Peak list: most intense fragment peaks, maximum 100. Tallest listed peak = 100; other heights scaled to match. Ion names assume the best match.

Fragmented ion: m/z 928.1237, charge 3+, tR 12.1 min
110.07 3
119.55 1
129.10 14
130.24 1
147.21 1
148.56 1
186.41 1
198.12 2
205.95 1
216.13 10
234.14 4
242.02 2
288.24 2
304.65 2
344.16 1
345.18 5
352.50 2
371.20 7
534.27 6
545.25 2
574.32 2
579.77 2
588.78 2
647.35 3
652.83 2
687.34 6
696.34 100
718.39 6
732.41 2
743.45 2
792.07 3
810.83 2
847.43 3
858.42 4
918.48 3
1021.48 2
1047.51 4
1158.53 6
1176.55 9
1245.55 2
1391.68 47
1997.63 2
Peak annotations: 345.18: y5++; 1047.51: b18++; 534.27: y4-H2O; 110.07: immonium H
Best candidate: KPPLLDRPGEGSYNRYYSHVDYR, long shot / GFVDILTYIHTMNVMITNTNNGWK, long shot
The evidence is split between these peptides.
Precursor neutral mass: 2781.349 Da

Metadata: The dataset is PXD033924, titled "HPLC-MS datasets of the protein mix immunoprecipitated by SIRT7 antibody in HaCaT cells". Organism of origin: Homo sapiens. Sample details: strain: HaCaT; material: keratinocyte cell lysate; medium: DMEM with 10% fetal bovine serum. Proteins were cut into peptides with trypsin. The measurements used Orbitrap Fusion as the mass spectrometer and HCD for fragmentation.